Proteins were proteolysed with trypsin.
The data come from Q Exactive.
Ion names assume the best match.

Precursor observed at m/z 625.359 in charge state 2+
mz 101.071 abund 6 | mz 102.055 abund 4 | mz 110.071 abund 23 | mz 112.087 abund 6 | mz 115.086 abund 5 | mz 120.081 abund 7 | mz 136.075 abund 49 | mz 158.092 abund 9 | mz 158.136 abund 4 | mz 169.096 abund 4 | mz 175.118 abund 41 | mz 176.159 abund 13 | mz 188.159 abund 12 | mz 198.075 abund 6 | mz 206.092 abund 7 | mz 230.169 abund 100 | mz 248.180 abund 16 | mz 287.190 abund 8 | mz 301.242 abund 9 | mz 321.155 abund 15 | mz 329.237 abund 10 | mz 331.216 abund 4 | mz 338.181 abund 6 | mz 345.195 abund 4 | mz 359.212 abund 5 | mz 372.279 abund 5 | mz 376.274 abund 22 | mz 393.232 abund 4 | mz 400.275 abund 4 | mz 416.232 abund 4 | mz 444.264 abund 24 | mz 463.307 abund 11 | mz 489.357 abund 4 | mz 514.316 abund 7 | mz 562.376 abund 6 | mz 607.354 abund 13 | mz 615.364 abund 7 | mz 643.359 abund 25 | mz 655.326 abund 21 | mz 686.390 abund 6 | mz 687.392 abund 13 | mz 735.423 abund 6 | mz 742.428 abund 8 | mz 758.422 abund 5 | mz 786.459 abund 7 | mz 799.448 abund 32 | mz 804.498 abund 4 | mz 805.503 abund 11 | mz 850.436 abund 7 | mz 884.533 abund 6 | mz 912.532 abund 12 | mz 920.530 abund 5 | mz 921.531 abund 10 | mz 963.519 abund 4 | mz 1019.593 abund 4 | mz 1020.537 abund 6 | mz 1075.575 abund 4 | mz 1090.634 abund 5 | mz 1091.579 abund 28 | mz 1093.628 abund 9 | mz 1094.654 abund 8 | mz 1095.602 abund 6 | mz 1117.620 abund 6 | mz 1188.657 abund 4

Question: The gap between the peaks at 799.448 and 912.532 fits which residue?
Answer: gap=113.084; residue=leucine or isoleucine (L/I); residue mass=113.084

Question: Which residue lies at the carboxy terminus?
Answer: Arginine [R].

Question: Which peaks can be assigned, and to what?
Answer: tag ion at 230.169, Imm-Y at 136.075, y1 at 175.118, b6 at 799.448, b4 at 643.359, y2-NH3 at 321.155, y5 at 607.354, b7 at 912.532, y1-NH3 at 158.092, b5 at 742.428, b1 at 287.190, a4 at 615.364, y7 at 850.436, b3 at 514.316, Imm-R-NH3 at 112.087, a7 at 884.533, y2 at 338.181, a2 at 372.279, y8 at 963.519, b2 at 400.275, Imm-E at 102.055

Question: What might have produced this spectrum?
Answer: {"(+229.16)-GLNEVGLYR": "high"}

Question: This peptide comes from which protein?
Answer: Rac GTPase-activating protein 1-like (NEMVEDRAFT_v1g238395, A7RHX5), residues 397 to 405.

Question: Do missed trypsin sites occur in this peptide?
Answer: Zero.